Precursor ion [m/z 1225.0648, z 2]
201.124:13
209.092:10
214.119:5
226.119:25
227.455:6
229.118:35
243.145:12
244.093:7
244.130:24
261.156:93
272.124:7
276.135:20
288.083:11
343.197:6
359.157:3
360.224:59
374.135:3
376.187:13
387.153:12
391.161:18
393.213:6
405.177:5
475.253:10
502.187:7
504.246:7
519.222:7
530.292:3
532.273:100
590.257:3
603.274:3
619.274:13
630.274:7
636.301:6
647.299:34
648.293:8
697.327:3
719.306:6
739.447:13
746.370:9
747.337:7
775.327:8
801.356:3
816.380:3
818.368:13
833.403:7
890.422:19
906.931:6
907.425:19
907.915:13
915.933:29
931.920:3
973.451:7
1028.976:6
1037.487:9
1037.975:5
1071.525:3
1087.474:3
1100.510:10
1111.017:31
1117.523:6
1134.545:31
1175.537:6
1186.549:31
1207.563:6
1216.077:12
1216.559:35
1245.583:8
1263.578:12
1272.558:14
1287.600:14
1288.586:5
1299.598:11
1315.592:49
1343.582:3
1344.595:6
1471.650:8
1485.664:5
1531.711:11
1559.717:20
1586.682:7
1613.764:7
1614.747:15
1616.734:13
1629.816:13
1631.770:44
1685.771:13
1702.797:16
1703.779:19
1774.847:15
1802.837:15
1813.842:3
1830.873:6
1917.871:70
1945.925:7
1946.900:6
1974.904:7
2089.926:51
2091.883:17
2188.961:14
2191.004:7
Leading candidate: VEFQDQAPRDEPFGSVDGDVNK (high)
Mods: none
Precursor error: -1.8 ppm
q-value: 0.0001
Order taken from the database: P8-R9, N21-K22
Explained peaks:
201.124 a2
214.119 int. VN
229.118 b2
243.145 y2-H2O
244.093 int. QD
244.130 y2-NH3
261.156 y2
272.124 int. VDG
276.135 int. FQ
288.083 int. DGD
343.197 y3-NH3
359.157 int. GSVD
360.224 y3
376.187 b3
387.153 int. VDGD
391.161 int. FQD
405.177 int. EFQ
475.253 y4
504.246 b4
519.222 int. FQDQ
532.273 y5
603.274 int. PFGSVD
619.274 b5
630.274 y6-NH3
647.299 y6
746.370 y7
747.337 b6
816.380 y15++
818.368 b7
833.403 y8
890.422 y9
906.931 y17-H2O++
907.425 y17-NH3++
915.933 y17++
973.451 y18++
1028.976 y19-NH3++
1037.487 y10
1071.525 b9
1111.017 y20++
1117.523 y11-NH3
1134.545 y11
1175.537 y21++
1186.549 b10
1216.077 precursor-H2O++
1216.559 precursor-NH3++
1245.583 y12-H2O
1263.578 y12
1287.600 a11
1315.592 b11
1531.711 a13
1559.717 b13
1613.764 y15-H2O
1614.747 y15-NH3
1616.734 b14
1631.770 y15
1685.771 b15-H2O
1702.797 y16
1703.779 b15
1774.847 a16
1802.837 b16
1813.842 y17-NH3
1830.873 y17
1917.871 b17
1946.900 a18
1974.904 b18
2089.926 b19
2188.961 b20

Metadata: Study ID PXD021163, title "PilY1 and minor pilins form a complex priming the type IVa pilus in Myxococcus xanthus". The biological source of the sample is Myxococcus xanthus DK 1622. Conditions of this sample: strain: DK1622 derivative. Digestion of the proteins employed trypsin. Which instrument? Q Exactive.